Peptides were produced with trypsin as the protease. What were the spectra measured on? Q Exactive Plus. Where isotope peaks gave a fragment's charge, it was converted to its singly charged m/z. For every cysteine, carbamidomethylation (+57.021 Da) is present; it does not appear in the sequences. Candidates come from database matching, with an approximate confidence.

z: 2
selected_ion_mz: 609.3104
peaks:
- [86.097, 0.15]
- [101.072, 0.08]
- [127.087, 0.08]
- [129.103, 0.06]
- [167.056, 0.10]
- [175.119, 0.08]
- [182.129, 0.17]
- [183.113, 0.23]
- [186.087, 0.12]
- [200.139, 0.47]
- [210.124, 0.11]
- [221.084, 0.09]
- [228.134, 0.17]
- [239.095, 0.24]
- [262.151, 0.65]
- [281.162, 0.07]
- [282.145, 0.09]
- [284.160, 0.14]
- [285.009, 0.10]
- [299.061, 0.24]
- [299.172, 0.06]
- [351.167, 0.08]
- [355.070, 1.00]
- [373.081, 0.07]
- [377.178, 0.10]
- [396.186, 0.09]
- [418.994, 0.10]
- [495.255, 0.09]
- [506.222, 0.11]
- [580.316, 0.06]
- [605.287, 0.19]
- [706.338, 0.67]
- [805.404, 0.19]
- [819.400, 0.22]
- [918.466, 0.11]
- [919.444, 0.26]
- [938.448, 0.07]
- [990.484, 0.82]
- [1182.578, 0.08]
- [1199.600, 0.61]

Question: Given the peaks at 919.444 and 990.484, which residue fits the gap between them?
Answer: The residue matching the gap of 71.040 is alanine (A), residue mass 71.037.

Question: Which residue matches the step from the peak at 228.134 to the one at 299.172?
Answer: Observed 71.038, residue mass 71.037, matched to alanine (A).

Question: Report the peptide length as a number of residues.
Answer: Peptide length = 11 residues.

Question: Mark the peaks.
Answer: 175.12 y1 +R | 262.15 y2 +S | 377.18 y3 +D | 506.22 y4 +E | 605.29 y5 +V | 706.34 y6 +T | 805.40 y7 +V | 919.44 y8 +N | 990.48 y9 +A | 228.13 b2 +QV | 299.17 b3 +A | 210.12 b2-H2O | 281.16 b3-H2O | 282.15 b3-NH3 | 396.19 b4-NH3 | 495.26 b5-NH3 | 938.45 b9-H2O | 101.07 a1 | 200.14 a2 | 186.09 internal AN

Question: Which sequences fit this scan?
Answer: QVANVTVEDSR 0.99

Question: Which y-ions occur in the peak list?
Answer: y1, y2, y3, y4, y5, y6, y7, y8 and y9.

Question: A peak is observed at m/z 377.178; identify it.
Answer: Peak at m/z 377.178, assigned y3: the last 3 residues (DSR), charge 1+.